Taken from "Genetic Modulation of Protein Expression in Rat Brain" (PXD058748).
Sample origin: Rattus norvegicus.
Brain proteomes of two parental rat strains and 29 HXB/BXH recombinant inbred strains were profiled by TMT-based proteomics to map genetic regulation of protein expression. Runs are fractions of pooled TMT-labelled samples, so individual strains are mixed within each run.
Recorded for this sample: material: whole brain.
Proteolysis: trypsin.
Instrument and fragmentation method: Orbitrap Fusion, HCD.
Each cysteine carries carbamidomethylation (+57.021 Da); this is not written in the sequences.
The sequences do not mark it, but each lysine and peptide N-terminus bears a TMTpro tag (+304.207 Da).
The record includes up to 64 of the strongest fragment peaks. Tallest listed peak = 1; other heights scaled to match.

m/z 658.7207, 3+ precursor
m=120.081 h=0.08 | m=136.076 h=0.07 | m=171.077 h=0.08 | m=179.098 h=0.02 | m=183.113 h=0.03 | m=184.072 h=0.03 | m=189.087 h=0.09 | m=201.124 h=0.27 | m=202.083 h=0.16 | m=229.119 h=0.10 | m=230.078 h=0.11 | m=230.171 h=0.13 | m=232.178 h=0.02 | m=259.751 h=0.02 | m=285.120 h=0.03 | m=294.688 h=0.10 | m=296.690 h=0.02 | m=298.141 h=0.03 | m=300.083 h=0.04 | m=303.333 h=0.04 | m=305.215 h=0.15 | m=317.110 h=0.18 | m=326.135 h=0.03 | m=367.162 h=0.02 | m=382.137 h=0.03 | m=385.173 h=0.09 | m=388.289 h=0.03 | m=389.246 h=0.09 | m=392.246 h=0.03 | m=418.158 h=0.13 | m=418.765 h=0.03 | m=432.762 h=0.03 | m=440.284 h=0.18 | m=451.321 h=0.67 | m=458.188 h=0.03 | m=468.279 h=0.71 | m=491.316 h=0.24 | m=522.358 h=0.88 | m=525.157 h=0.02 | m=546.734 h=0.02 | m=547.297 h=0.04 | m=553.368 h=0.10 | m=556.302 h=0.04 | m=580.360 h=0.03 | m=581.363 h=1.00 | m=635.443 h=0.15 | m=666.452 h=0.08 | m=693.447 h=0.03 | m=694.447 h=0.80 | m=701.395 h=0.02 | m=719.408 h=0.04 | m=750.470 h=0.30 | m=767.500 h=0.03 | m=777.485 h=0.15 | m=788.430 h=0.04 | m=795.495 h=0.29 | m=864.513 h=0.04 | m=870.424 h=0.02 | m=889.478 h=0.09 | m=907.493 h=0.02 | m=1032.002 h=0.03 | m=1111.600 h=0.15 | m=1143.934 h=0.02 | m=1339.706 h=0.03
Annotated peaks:
y1 +K	451.321
y2 +A	522.358
y3 +I	635.443
y4 +D	750.470
b1 +Y	468.279
b2 +I	581.363
b3 +L	694.447
b4 +T	795.495
b7 +SND	1111.600
b9 +ID	1339.706
b4-H2O	777.485
b5-H2O	864.513
a1	440.284
a2	553.368
a3	666.452
a4	767.500
int. TS-H2O	171.077
int. SN-H2O	184.072
int. TS	189.087
int. DI-CO	201.124
int. SN	202.083
int. DI	229.119
int. ND	230.078
int. SND	317.110
int. TSND	418.158
int. NDID	458.188
imm Y	136.076
cleaved tag	305.215
Best hit: YILTSNDIDIAK
Confidence: 0.99
Chemical formula: C77[13C]14H150N16[15N]4O27
Precursor error: +3.7 ppm
Share of listed intensity explained: 81%
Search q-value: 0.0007
From protein: Apolipoprotein D (Apod, P23593)
Position in protein: 165-176
Taxon: Rattus norvegicus